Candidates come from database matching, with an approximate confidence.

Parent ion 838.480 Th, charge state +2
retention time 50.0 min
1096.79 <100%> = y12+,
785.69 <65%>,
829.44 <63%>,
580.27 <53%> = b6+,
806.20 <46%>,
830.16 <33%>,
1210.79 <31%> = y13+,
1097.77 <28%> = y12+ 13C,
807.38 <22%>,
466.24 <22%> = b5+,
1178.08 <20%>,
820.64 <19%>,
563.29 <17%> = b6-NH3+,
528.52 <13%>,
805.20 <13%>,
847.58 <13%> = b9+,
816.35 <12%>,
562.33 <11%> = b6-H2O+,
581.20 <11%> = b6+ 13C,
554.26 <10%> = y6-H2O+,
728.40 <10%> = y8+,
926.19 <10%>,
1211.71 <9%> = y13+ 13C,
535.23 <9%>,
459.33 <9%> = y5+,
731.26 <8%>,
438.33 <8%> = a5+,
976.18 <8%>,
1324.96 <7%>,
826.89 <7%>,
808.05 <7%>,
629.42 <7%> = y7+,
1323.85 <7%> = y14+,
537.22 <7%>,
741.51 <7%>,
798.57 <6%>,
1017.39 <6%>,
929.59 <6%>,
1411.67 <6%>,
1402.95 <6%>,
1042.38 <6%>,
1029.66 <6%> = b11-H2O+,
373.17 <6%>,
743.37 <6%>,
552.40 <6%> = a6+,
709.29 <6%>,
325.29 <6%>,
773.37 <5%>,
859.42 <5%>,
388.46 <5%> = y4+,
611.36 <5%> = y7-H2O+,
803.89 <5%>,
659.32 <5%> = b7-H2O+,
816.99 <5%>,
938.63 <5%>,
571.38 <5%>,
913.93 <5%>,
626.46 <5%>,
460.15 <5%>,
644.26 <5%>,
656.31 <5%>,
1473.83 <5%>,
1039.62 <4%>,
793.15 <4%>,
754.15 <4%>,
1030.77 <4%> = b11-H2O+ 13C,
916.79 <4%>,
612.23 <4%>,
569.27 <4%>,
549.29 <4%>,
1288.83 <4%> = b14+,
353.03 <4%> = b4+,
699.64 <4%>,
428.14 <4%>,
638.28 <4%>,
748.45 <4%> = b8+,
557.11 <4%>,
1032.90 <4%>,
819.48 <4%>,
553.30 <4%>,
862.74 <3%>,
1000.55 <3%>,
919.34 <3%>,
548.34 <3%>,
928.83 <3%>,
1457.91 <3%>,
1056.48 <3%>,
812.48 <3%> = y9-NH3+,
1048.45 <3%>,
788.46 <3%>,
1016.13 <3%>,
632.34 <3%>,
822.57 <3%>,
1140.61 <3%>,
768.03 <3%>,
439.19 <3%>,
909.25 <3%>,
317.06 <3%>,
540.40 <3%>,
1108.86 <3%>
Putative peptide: TGGHLNPAVTVGLALAGK
Conf.: confident
Modified residues: none | Calculated mass: 1674.9417 Da | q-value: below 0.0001 | Protein's organism: Cutibacterium granulosum | Precursor neutral mass: 1674.945 Da | Order not shown by the fragments: T1-H4, P7-A8, G12-L13, L15-K18

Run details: Origin (species): Cutibacterium granulosum DSM 20700. The proteins had been digested by trypsin. Recorded with CID fragmentation (instrument: Orbitrap Fusion Lumos). Low-resolution MS/MS; allow 0.5 m/z on fragment masses.